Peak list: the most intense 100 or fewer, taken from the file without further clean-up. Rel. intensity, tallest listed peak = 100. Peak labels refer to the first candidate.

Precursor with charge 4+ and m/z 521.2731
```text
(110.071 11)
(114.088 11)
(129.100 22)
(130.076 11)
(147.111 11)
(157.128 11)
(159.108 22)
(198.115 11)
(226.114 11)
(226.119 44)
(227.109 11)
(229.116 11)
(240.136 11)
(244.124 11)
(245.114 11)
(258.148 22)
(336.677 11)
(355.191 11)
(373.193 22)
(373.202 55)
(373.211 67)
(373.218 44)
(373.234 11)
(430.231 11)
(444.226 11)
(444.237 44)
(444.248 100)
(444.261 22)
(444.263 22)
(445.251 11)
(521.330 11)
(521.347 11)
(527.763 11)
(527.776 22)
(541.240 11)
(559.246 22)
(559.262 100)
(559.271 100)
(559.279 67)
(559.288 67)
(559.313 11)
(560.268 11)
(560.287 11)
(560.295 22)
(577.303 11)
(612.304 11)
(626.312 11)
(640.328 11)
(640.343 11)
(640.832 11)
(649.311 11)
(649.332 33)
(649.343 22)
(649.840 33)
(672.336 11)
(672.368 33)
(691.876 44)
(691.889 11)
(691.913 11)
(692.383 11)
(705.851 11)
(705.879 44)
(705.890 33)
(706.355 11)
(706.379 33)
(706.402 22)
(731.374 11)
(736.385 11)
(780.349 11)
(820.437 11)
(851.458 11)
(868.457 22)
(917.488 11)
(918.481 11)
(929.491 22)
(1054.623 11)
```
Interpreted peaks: 147.111 y1; 373.211 y3; 444.248 y4; 559.271 y5; 672.368 y6; 336.677 y6 2+; 929.491 y9; 640.343 y12 2+; 430.231 b4; 917.488 b8; 527.776 b9 2+; 577.303 b10 2+; 649.332 b12 2+; 705.879 b13 2+; 258.148 y2-H2O; 355.191 y3-H2O; 612.304 b11-NH3 2+; 640.328 b12-H2O 2+; 640.832 b12-NH3 2+; 110.071 immonium H; 445.251 y4 isotope; 649.840 b12 2+ isotope; 706.379 b13 2+ isotope
Shortlist:
1. SVDKPIYNHVSGLIDAPEK | 90%
Theoretical neutral mass: 2081.0793 Da
Error: -7.7 ppm
Intensity explained: 37%
From protein: Phosphoribulokinase, chloroplastic (PRKA, P19824)
Residues: 128-146
Organism: Chlamydomonas reinhardtii
Precursor neutral mass: 2081.063 Da
Order not shown by the fragments: S1-K4, P5-Y7, S11-G12, P17-E18

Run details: The sample material stems from Chlamydomonas reinhardtii. The sample was digested using trypsin. The instrument was TripleTOF 5600.